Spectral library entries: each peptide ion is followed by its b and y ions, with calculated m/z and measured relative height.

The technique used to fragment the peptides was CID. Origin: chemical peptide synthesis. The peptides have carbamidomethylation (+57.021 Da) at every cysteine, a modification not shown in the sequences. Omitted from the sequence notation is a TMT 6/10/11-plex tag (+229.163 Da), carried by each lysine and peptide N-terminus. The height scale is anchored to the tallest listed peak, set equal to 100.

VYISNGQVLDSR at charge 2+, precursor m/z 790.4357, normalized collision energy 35
262.151:54 y2+
329.239:25 b1+
377.178:4 y3+
490.262:3 y4+
492.302:32 b2+
589.330:3 y5+
605.386:30 b3+
692.418:11 b4+
717.389:2 y6+
774.410:8 y7+
806.461:8 b5+
863.482:4 b6+
888.453:8 y8+
975.485:35 y9+
991.541:17 b7+
1088.569:21 y10+
1090.609:18 b8+
1203.693:11 b9+
1251.633:49 y11+
1318.720:100 b10+
1405.752:5 b11+

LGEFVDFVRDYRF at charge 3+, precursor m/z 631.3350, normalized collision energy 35
428.227:4 y6++
485.251:37 y3+
501.761:20 y7++
529.318:4 b3+
600.278:2 y4+
646.864:2 b9++
676.387:3 b4+
682.343:2 y10++
704.377:100 b10++
775.455:3 b5+
785.909:1 b11++
855.447:1 y6+
890.482:16 b6+

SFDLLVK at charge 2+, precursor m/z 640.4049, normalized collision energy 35
317.202:7 b1+
376.276:33 y1+
464.271:7 b2+
475.344:26 y2+
482.307:3 y6++
579.298:100 b3+
588.428:17 y3+
692.382:19 b4+
701.512:89 y4+
805.466:30 b5+
816.539:12 y5+
904.534:24 b6+
963.608:12 y6+

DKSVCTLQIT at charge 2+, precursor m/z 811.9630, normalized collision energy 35
345.197:3 b1+
524.797:3 b5++
575.340:9 y5+
631.863:14 b7++
695.892:100 b8++
752.434:63 b9++
789.487:1 b3+
888.555:3 b4+
1149.634:1 b6+
1262.718:5 b7+
1278.729:3 y9+
1390.776:1 b8+

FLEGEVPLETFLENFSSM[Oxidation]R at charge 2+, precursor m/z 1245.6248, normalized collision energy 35
377.239:6 b1+
490.323:9 b2+
496.218:1 y4+
619.365:28 b3+
676.387:10 b4+
757.330:6 y6+
805.429:74 b5+
886.372:5 y7+
904.498:100 b6+
936.446:1 y16++
999.456:3 y8+
1000.967:1 y17++
1001.551:4 b7+
1114.635:6 b8+
1146.525:4 y9+
1344.725:7 b10+
1376.615:4 y11+
1489.699:1 y12+
1491.793:6 b11+
1586.752:63 y13+
1604.877:5 b12+
1685.820:11 y14+
1733.920:11 b13+
1814.863:3 y15+
1847.963:3 b14+
1871.884:13 y16+
1995.031:3 b15+

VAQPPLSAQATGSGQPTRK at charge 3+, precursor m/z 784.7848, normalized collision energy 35
329.239:15 b1+
365.742:2 y4++
376.276:5 y1+
400.276:20 b2+
458.282:1 y6++
501.798:3 y7++
528.334:58 b3+
530.309:3 y8++
532.377:1 y2+
580.833:3 y9++
616.351:4 y10++
625.387:2 b4+
680.381:4 y11++
715.899:3 y12++
730.477:9 y4+
759.415:8 y13++
815.957:3 y14++
835.524:6 b6+
864.484:11 y15++
913.010:100 y16++
915.557:3 y6+
922.556:3 b7+
977.039:5 y17++
989.039:4 b18++
993.593:3 b8+
1002.589:2 y7+
1012.558:21 y18++
1059.611:6 y8+
1121.652:3 b9+
1160.658:6 y9+
1192.689:2 b10+
1231.696:4 y10+
1359.754:2 y11+
1430.791:1 y12+
1517.823:2 y13+
1622.870:1 b15+
1727.960:1 y15+
1825.013:1 y16+

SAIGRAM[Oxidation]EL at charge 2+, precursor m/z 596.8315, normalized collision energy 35
317.202:22 b1+
357.727:40 b5++
388.239:30 b2+
393.245:10 b6++
408.180:5 y3+
466.763:20 b7++
479.217:5 y4+
501.323:48 b3+
531.284:100 b8++
558.345:12 b4+
692.340:25 y6+
714.446:10 b5+
785.483:2 b6+
805.424:22 y7+
876.461:30 y8+

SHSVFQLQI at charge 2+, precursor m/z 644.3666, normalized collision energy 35
260.160:3 y2+
373.245:3 y3+
394.219:2 b5++
454.261:2 b2+
458.248:37 b6++
501.303:3 y4+
514.790:37 b7++
541.293:3 b3+
578.819:100 b8++
787.430:9 b5+
915.489:12 b6+
1028.573:17 b7+

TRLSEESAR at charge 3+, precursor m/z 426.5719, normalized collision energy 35
167.098:1 y3++
175.119:47 y1+
231.619:3 y4++
244.163:26 b2++
246.156:10 y2+
296.140:3 y5++
300.705:5 b3++
331.218:12 b1+
333.188:54 y3+
339.656:5 y6++
344.221:10 b4++
396.198:16 y7++
408.742:83 b5++
462.231:64 y4+
473.264:68 b6++
474.249:19 y8++
487.319:7 b2+
516.780:75 b7++
552.298:100 b8++
591.273:37 y5+
600.403:2 b3+
678.305:24 y6+
687.435:2 b4+
791.389:11 y7+
816.478:1 b5+
945.520:2 b6+
947.490:1 y8+
1032.552:2 b7+

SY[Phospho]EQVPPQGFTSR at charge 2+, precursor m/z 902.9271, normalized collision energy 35
317.202:1 b1+
363.199:1 y3+
510.267:2 y4+
558.793:1 y10++
560.232:1 b2+
567.289:5 y5+
689.274:9 b3+
695.347:2 y6+
744.830:1 y12++
792.400:8 y7+
817.333:39 b4+
889.453:100 y8+
916.401:64 b5+
988.521:7 y9+
1013.454:4 b6+
1116.580:6 y10+
1238.566:4 b8+
1245.622:2 y11+
1295.587:1 b9+
1442.656:2 b10+
1488.652:1 y12+
1630.735:1 b12+

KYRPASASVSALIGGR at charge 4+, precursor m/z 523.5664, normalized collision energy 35
175.119:7 y1+
201.627:1 y4++
232.140:3 y2+
258.169:2 y5++
289.162:42 y3+
294.218:2 b1++
337.203:2 y7++
386.737:1 y8++
387.910:2 b6+++
402.246:70 y4+
411.589:3 b7+++
430.253:3 y9++
440.599:28 b8+++
447.925:1 y14+++
453.800:3 b3++
465.772:2 y10++
473.622:56 b9+++
502.326:8 b4++
502.633:93 b10+++
515.330:42 y5+
526.312:3 b11+++
537.845:2 b5++
564.007:34 b12+++
581.361:2 b6++
586.367:21 y6+
587.428:10 b1+
593.333:2 y13++
601.701:15 b13+++
616.879:5 b7++
620.708:6 b14+++
639.716:4 b15+++
660.395:53 b8++
671.383:2 y14++
673.399:29 y7+
709.930:42 b9++
752.915:2 y15++
753.446:38 b10++
772.468:2 y8+
788.964:100 b11++
845.506:54 b12++
859.500:1 y9+

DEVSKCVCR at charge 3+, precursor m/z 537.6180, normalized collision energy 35
175.119:13 y1+
335.150:4 y2+
345.197:35 b1+
434.218:6 y3+
474.240:40 b2+
476.257:6 y5++
509.303:58 b5++
519.773:14 y6++
569.307:71 y7++
573.308:15 b3+
589.318:81 b6++
594.249:9 y4+
633.828:100 y8++
638.852:95 b7++
660.340:6 b4+
718.868:88 b8++
1038.539:1 y6+